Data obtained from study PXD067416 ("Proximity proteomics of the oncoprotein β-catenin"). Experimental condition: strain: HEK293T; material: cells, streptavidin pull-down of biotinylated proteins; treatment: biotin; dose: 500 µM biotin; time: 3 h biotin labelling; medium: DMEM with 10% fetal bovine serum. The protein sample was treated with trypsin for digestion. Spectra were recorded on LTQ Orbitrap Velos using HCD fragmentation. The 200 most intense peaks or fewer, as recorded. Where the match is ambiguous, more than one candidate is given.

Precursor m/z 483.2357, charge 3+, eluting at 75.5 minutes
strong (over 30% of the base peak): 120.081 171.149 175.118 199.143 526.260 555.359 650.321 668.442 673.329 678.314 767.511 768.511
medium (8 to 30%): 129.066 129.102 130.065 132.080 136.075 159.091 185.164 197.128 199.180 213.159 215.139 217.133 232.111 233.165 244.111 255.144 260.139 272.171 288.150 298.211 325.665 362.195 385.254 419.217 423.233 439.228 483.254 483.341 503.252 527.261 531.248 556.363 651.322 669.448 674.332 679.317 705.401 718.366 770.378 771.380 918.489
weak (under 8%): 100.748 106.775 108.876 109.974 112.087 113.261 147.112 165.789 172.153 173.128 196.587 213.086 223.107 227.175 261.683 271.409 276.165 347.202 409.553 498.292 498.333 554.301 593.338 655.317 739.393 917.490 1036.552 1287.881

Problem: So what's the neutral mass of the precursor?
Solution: 1446.685 Da, from (m/z − 1.00728) × 3.

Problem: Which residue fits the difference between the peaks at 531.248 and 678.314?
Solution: The separation is 147.066, consistent with phenylalanine (F) at residue mass 147.068.

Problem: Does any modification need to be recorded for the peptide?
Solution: Modifications to report: none.

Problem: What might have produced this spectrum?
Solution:
1. MRGWFPFSYTR 99%

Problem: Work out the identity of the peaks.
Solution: 112.087 [immonium R-NH3], 120.081 [immonium F], 136.075 [immonium Y], 159.091 [immonium W], 175.118 [y1], 276.165 [y2], 288.150 [b2], 439.228 [y3], 503.252 [a4], 526.260 [y4], 527.261 [y4 isotope], 531.248 [b4], 650.321 [y10-NH3++], 655.317 [y5-H2O], 673.329 [y5], 674.332 [y5 isotope], 678.314 [b5], 679.317 [b5 isotope], 770.378 [y6], 771.380 [y6 isotope]
Probable second peptide in the scan: VVVLGLLPR/2 at m/z 483.33, with 199.143 [b2], 272.171 [y2], 298.211 [b3], 385.254 [y3], 555.359 [y5], 668.442 [y6], 767.511 [y7]